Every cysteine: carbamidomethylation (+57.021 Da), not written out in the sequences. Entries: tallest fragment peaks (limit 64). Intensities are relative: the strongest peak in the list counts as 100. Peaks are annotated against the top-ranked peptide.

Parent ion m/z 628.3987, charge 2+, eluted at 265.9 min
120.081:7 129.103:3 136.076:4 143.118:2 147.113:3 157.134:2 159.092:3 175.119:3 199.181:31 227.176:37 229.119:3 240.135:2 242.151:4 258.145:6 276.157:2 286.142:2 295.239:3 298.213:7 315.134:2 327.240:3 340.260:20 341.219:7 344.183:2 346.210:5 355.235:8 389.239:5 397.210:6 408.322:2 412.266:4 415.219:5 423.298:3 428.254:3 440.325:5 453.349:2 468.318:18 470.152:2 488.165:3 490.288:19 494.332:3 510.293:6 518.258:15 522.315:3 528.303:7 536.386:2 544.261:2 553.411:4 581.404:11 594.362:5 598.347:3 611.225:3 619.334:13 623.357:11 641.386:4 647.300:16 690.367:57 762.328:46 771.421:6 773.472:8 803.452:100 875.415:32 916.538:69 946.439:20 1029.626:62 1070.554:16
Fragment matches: [(147.11, "y1 +K"), (276.16, "y2 +E"), (389.24, "y3 +L"), (490.29, "y4 +T"), (619.33, "y5 +E"), (690.37, "y6 +A"), (803.45, "y7 +L"), (916.54, "y8 +L"), (1029.63, "y9 +L"), (227.18, "b2 +LL"), (340.26, "b3 +L"), (453.35, "b4 +L"), (129.10, "y1-H2O"), (258.15, "y2-H2O"), (199.18, "a2"), (344.18, "int ETL"), (415.22, "int LAET")]
Peptide candidates:
#1 LLLLLAETLEK [0.99]
Chemical formula: C59H106N12O17 | Error: +2.4 ppm | Share of listed intensity explained: 56% | Cleavages seen: 9 of 10 | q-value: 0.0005 | Precursor neutral mass: 1254.783 Da | Stretches of unproven order: none
Further peaks fit a co-eluting peptide: ILAIGLINEALDEGDAQK, 3+, precursor 628.34. Ions: b3 298.21, y3 346.21, b5 468.32, y5 518.26, b6 581.40, y6 647.30, y7 762.33, y8 875.42

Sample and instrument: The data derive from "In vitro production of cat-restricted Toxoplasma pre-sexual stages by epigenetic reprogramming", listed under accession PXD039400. Species in the dataset: Homo sapiens and Toxoplasma gondii RH. Sample details: strain: RH AP2XII-1 mAID / AP2XI-2 mAID; material: infected human foreskin fibroblast cells; genotype: AP2XII-1 and AP2XI-2 conditional double knockdown (auxin-inducible degron); treatment: indole-3-acetic acid (AP2 depletion); time: 48 h; medium: DMEM with 10% fetal bovine serum. Proteolysis was carried out with trypsin. Mass spectrometer: Q Exactive HF.